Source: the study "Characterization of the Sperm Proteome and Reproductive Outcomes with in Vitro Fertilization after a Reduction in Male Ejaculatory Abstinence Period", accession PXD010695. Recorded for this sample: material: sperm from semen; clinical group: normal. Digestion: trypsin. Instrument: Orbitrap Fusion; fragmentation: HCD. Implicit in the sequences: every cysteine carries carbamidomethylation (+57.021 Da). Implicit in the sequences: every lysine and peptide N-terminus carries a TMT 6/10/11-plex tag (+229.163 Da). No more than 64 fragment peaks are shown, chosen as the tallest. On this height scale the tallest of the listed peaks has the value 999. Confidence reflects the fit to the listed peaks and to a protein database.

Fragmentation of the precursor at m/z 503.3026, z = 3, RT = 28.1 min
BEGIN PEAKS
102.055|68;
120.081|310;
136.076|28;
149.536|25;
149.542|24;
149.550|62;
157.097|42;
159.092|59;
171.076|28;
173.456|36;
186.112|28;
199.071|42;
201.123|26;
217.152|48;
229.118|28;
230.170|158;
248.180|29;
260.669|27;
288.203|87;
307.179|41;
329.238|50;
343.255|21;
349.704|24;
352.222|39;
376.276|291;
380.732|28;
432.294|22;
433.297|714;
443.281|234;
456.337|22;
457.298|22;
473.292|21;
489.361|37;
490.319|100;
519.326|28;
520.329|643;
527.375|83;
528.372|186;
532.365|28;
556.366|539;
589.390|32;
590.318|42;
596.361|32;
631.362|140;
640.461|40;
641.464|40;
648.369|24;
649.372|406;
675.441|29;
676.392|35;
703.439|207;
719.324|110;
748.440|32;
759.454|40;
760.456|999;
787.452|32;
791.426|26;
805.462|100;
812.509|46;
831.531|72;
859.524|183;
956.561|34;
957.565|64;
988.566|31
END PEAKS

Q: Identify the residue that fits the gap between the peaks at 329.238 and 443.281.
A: Between the peaks lies a gap of 114.043, matching asparagine (N), for which the residue mass is 114.043.

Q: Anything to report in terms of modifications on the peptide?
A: No, none to report.

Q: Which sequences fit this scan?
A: {"VNIFGVESGK": "99%"}

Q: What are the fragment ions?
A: y1 376.276, y2 433.297, y2++ 217.152, y3 520.329, y3++ 260.669, y4 649.372, y5 748.440, y6 805.462, b1 329.238, b2 443.281, b3 556.366, b4 703.439, b5 760.456, b6 859.524, b7 988.566, y4-H2O 631.362, y6-H2O 787.452, a3 528.372, a4 675.441, a6 831.531, int GV 157.097, int VE-CO 201.123, int VE 229.118, imm. E 102.055, imm. F 120.081, tag ion 230.170

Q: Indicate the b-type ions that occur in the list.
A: b1, b2, b3, b4, b5, b6 and b7.

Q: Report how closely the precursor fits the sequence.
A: By calculation the m/z is 503.3010, which means an error of +3.2 ppm.